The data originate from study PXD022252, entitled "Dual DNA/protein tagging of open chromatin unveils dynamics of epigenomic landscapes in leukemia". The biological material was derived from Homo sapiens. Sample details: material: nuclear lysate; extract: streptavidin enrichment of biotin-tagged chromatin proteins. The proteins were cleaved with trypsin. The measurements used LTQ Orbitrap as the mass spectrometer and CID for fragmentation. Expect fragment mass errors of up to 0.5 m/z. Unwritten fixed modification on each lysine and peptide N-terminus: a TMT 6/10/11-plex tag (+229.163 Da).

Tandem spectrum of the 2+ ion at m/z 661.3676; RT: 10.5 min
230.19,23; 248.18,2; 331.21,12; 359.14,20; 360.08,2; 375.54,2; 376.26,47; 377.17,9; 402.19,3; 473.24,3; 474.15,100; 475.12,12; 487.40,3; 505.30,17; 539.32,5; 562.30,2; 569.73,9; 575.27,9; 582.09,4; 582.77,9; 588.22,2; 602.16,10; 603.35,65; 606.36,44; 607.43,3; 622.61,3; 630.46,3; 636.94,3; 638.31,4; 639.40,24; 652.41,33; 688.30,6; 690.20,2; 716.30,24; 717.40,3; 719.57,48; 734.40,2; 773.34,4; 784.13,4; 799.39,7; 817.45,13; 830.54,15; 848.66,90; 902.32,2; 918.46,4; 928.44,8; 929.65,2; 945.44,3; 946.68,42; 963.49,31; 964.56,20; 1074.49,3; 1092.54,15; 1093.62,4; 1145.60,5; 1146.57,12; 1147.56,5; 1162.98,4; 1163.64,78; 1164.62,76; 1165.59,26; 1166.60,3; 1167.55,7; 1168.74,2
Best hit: EDEITEK
Chance of being right: 99%
Explained intensity: 65%
Bond coverage: 6 of 6
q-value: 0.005
Protein match: Nucleolar protein 58 (NOP58, Q9Y2X3)
Observed mass: 1320.721 Da
Annotation: 376.26 -> y1+ | 505.30 -> y2+ | 606.36 -> y3+ | 719.57 -> y4+ | 848.66 -> y5+ | 963.49 -> y6+ | 359.14 -> b1+ | 474.15 -> b2+ | 603.35 -> b3+ | 716.30 -> b4+ | 817.45 -> b5+ | 946.68 -> b6+ | 487.40 -> y2-H2O+ | 830.54 -> y5-H2O+ | 945.44 -> y6-H2O+ | 799.39 -> b5-H2O+ | 928.44 -> b6-H2O+ | 331.21 -> a1+ | 575.27 -> a3+ | 688.30 -> a4+ | 918.46 -> a6+ | 652.41 -> precursor-H2O++ | 360.08 -> b1+ isotope | 377.17 -> y1+ isotope | 475.12 -> b2+ isotope | 607.43 -> y3+ isotope | 717.40 -> b4+ isotope | 964.56 -> y6+ isotope